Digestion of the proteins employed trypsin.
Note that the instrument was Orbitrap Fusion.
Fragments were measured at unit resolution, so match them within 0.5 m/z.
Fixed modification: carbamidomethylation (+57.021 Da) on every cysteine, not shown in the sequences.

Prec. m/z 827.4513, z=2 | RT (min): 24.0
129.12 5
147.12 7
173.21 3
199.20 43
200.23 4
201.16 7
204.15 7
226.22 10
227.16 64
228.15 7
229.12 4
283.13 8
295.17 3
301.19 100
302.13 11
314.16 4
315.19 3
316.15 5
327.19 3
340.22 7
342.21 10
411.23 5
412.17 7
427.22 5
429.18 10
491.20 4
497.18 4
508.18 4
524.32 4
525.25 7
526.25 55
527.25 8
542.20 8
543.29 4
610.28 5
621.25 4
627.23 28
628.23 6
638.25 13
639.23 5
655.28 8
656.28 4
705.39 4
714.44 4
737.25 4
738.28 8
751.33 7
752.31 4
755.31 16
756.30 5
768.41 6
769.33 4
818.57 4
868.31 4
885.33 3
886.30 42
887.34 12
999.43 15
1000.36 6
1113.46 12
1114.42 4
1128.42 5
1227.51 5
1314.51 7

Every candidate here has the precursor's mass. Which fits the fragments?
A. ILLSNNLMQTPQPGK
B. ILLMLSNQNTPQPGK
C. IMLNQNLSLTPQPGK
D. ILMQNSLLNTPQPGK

A

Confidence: 99%
Identified fragments:
y1	147.12
a2	199.20
y2	204.15
b2	227.16
y3-H2O	283.13
y3	301.19
b3	340.22
y4-H2O	411.23
y4-NH3	412.17
b4	427.22
y4	429.18
y5-H2O	508.18
b5-NH3	524.32
y5	526.25
y5 iso1	527.25
y6-NH3	610.28
y6	627.23
y6 iso1	628.23
b6-NH3	638.25
b6-NH3 iso1	639.23
b6	655.28
b6 iso1	656.28
y13²⁺	714.44
y7-H2O	737.25
y7-NH3	738.28
b7-NH3	751.33
b7-NH3 iso1	752.31
y7	755.31
y7 iso1	756.30
b7	768.41
y8-H2O	868.31
y8	886.30
y8 iso1	887.34
y9	999.43
y9 iso1	1000.36
y10	1113.46
y10 iso1	1114.42
b10	1128.42
y11	1227.51
y12	1314.51